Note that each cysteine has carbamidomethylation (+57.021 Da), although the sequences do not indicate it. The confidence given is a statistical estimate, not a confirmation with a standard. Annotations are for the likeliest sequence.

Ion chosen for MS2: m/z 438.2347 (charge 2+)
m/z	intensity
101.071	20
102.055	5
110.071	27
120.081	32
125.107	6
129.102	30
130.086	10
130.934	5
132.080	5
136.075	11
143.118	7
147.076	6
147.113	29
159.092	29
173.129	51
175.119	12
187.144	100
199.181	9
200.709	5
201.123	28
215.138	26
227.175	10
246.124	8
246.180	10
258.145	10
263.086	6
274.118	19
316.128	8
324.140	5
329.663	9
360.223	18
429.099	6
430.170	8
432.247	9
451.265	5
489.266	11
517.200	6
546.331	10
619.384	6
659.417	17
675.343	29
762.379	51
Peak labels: 173.129: a2; 762.379: y6; 129.102: y1-H2O; 159.092: imm(W); 147.113: y1; 675.343: y5; 201.123: b2; 360.223: y3; 489.266: y4; 130.086: y1-NH3; 246.180: y2; 329.663: y5-NH3++; 430.170: internal-WEN; 517.200: internal-SWEN; 102.055: imm(E)
Peptide: LSWENVK
Conf.: 99%
Modifications: none; Formula: C40H62N10O12; Calculated mass: 874.4549 Da; Explained intensity: 45%; Cleavages seen: 6 of 6; Observed mass: 874.455 Da; Order taken from the database: none

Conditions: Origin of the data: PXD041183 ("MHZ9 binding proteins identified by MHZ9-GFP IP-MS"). The sample was sourced from Oryza sativa. Sample conditions: material: etiolated seedlings; treatment: ethylene; dose: 10 μL/L; time: 8 h ethylene, 2-day-old seedlings; extract: GFP-Trap immunoprecipitation. The digest was prepared with trypsin. Instrument = Q Exactive.